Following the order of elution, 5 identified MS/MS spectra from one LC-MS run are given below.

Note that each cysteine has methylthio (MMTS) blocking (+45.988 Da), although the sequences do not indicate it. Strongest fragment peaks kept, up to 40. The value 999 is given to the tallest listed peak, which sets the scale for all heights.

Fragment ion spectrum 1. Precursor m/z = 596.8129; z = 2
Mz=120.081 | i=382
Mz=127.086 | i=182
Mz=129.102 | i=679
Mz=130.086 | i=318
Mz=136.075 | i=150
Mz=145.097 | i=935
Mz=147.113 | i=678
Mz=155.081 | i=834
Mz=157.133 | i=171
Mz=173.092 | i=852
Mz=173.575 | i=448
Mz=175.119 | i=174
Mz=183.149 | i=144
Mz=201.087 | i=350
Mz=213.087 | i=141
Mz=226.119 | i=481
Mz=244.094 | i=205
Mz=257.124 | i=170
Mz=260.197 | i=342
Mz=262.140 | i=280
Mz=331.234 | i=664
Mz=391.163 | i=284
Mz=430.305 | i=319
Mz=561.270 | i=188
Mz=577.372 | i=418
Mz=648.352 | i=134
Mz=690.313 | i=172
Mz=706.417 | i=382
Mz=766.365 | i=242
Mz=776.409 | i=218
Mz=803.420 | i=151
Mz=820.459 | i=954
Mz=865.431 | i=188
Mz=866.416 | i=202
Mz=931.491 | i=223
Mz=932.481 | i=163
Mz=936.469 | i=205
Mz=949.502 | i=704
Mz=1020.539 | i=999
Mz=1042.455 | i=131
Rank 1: ATAENEFVALK (probable, 95%)
Molecular formula: C53H85N13O18; Calculated monoisotopic mass: 1191.6136 Da; Observed mass: 1191.611 Da
Marked peaks: {"1020.539": "y9", "820.459": "y7", "145.097": "a2", "173.092": "b2", "155.081": "b2-H2O", "949.502": "y8", "129.102": "y1-H2O", "147.113": "y1", "331.234": "y3", "226.119": "b3-H2O", "577.372": "y5", "120.081": "Imm-F", "706.417": "y6", "201.087": "internal AE", "260.197": "y2", "430.305": "y4", "130.086": "y1-NH3", "391.163": "internal NEF", "931.491": "y8-H2O", "244.094": "internal EN", "932.481": "y8-NH3"}

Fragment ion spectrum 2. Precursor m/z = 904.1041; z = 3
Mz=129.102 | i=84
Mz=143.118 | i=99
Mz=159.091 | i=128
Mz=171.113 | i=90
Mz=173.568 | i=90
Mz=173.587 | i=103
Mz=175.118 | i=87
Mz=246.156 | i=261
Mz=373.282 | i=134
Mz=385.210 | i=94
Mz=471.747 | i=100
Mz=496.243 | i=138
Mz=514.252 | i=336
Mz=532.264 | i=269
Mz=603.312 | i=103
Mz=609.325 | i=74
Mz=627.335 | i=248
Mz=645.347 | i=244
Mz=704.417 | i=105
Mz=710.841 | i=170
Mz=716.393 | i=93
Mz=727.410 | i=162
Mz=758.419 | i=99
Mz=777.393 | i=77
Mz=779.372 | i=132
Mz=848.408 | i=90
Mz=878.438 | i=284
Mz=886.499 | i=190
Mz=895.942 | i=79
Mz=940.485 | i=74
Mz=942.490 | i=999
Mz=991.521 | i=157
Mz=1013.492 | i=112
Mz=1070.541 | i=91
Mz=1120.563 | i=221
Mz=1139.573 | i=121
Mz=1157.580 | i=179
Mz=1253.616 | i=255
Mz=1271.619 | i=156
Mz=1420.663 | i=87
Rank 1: AVTELGRPDAENWNSQPEILEDAR (confident, 99%)
Molecular formula: C115H180N34O42; Calculated monoisotopic mass: 2709.2994 Da; Observed mass: 2709.290 Da
Marked peaks: {"942.490": "y8", "246.156": "y2", "1253.616": "b12", "1157.580": "y10", "727.410": "b7", "1271.619": "y11", "159.091": "Imm-W", "1139.573": "b11", "603.312": "y5", "471.747": "y8^2", "143.118": "a2", "716.393": "y6", "1070.541": "y9", "171.113": "b2", "175.118": "y1"}

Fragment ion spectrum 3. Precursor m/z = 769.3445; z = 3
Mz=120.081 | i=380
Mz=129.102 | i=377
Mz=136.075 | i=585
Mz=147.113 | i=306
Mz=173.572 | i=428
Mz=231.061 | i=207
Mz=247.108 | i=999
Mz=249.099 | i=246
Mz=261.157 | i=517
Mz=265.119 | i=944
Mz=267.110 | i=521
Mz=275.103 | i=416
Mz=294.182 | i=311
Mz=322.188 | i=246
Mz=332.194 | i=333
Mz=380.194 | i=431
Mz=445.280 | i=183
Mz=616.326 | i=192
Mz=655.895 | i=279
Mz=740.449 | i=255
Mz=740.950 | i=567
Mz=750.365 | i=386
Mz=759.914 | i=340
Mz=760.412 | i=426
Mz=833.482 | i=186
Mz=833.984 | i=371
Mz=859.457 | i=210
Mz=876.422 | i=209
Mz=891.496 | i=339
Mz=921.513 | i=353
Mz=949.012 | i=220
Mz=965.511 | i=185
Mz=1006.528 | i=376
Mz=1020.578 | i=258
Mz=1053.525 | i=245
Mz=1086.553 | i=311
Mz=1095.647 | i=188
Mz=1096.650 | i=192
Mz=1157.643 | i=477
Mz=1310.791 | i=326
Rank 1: AHIMPAEFSSCPLNSDEAVNK (probable, 90%)
Molecular formula: C97H152N26O33S3; Calculated monoisotopic mass: 2305.0177 Da; Observed mass: 2305.012 Da
Marked peaks: {"261.157": "y2", "750.365": "b7", "120.081": "Imm-F", "129.102": "y1-H2O", "1086.553": "y10", "147.113": "y1", "322.188": "b3", "876.422": "y8"}

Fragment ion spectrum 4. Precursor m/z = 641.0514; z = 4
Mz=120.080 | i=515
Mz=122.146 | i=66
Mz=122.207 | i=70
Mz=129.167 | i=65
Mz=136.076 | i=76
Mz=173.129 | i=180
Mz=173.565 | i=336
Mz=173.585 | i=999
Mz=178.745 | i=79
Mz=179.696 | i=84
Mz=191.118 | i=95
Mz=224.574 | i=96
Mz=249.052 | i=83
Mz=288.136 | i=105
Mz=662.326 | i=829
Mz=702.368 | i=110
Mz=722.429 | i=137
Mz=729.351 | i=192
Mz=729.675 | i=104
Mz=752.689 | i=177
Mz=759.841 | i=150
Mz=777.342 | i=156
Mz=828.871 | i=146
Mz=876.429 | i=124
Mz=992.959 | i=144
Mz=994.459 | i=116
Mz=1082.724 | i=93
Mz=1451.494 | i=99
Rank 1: GTFASLSELHCDKLHVDPENFR (probable, 90%)
Molecular formula: C111H169N31O35S2; Calculated monoisotopic mass: 2560.1839 Da; Observed mass: 2560.176 Da
Marked peaks: {"662.326": "y5", "120.080": "Imm-F", "752.689": "y19^3", "777.342": "y6", "759.841": "y12^2", "992.959": "y16^2", "876.429": "y7", "288.136": "b3-H2O"}

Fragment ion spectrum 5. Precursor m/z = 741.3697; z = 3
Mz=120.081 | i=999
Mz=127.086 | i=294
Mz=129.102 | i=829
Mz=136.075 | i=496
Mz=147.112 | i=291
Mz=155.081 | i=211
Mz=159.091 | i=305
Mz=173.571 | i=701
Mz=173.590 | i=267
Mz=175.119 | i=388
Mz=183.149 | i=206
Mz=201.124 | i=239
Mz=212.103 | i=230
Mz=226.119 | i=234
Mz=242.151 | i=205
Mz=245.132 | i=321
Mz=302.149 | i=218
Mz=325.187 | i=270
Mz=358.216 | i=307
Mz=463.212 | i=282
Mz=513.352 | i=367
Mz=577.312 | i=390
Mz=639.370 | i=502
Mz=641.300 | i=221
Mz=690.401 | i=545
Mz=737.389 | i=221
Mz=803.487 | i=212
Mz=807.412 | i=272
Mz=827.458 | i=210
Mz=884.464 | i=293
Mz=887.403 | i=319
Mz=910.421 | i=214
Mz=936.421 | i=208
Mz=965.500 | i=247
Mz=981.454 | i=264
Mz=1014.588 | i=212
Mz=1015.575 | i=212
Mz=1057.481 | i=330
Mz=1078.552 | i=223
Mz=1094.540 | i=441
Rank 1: KIWCFGPDGTGPNILTDITK (probable, 90%)
Molecular formula: C100H156N24O29S2; Calculated monoisotopic mass: 2221.0911 Da; Observed mass: 2221.087 Da
Marked peaks: {"120.081": "Imm-F", "129.102": "y1-H2O", "690.401": "y6", "577.312": "y5", "159.091": "Imm-W", "147.112": "y1", "325.187": "internal PNI", "302.149": "internal FGP", "1014.588": "y9", "803.487": "y7"}

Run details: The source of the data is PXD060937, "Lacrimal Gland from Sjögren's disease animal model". The sample was prepared from Mus musculus. Sample details: material: lacrimal gland; strain: BALB/c; health: healthy control; time: 38 weeks of age; extract: urea lysate, S-Trap tryptic digest. enzyme=trypsin. Instrument = Orbitrap Fusion ETD; fragmentation = HCD.